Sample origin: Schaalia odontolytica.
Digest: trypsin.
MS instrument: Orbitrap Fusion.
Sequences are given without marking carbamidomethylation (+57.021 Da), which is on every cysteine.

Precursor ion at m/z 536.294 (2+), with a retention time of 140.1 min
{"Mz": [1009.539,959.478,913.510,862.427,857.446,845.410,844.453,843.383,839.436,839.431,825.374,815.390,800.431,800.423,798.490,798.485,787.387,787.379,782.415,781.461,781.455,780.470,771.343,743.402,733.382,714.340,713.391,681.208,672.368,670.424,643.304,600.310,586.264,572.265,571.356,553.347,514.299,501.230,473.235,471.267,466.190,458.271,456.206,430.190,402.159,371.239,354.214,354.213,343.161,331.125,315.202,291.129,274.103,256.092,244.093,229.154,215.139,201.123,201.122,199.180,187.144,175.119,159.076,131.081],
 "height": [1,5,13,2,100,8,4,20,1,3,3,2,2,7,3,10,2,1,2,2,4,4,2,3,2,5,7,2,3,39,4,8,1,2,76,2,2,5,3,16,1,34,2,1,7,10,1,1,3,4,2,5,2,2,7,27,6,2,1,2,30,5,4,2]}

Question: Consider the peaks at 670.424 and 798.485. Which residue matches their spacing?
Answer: The gap comes to 128.061. The residue that fits is glutamine (Q), residue mass 128.059.

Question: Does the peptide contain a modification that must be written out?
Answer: The answer is no.

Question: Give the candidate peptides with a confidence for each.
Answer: ASDQVLSPVR
Match confidence: 99%
Other possibilities: none

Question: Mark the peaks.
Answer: 175.12 = y(1)+ +R, 371.24 = y(3)+ +PV, 458.27 = y(4)+ +S, 571.36 = y(5)+ +L, 670.42 = y(6)+ +V, 798.49 = y(7)+ +Q, 913.51 = y(8)+ +D, 159.08 = b(2)+ +AS, 274.10 = b(3)+ +D, 402.16 = b(4)+ +Q, 501.23 = b(5)+ +V, 354.21 = y(3)-NH3+, 553.35 = y(5)-H2O+, 780.47 = y(7)-H2O+, 781.46 = y(7)-NH3+, 256.09 = b(3)-H2O+, 131.08 = a(2)+, 473.24 = a(5)+, 201.12 = internal-LS, 244.09 = internal-DQ, 331.13 = internal-SDQ, 343.16 = internal-DQV, 430.19 = internal-SDQV

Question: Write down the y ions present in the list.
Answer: y1, y3, y4, y5, y6, y7 and y8.